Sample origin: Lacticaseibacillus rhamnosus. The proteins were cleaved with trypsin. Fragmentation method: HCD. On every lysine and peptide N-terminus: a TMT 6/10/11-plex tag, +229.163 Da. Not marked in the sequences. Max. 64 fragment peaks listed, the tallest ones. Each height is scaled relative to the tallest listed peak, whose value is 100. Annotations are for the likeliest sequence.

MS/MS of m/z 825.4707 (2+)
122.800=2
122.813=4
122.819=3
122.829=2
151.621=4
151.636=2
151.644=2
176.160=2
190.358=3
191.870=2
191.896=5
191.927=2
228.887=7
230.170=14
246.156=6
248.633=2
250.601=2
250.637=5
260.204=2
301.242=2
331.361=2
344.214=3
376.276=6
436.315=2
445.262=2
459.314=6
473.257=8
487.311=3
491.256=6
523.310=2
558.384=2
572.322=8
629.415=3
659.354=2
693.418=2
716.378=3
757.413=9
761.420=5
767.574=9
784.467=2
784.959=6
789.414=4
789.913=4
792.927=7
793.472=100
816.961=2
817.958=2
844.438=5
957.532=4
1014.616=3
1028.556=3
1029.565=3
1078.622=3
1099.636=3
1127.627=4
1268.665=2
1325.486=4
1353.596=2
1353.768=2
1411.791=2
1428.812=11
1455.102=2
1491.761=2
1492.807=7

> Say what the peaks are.
y(1) +K 376.276 | y(2) +M(+15.99) 523.310 | y(4) +AV 693.418 | y(8) 1078.622 | b(1) +N 344.214 | b(2) +E 473.257 | b(3) +V 572.322 | b(4) +S 659.354 | b(5) +G 716.378 | b(6) +Q 844.438 | b(7) +I 957.532 | b(8) +A 1028.556 | b(9) +V 1127.627 | y(2)-CH4SO 459.314 | y(3)-CH4SO 558.384 | y(4)-CH4SO 629.415 | y(8)-CH4SO 1014.616 | a(2) 445.262 | a(9) 1099.636 | parent-CH4SO++ 793.472 | parent-NH3++ 816.961 | tag ion 230.170 | b(8) isotope 1029.565

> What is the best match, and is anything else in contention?
NEVSGQIAVM(+15.99)K
Confidence: 0.99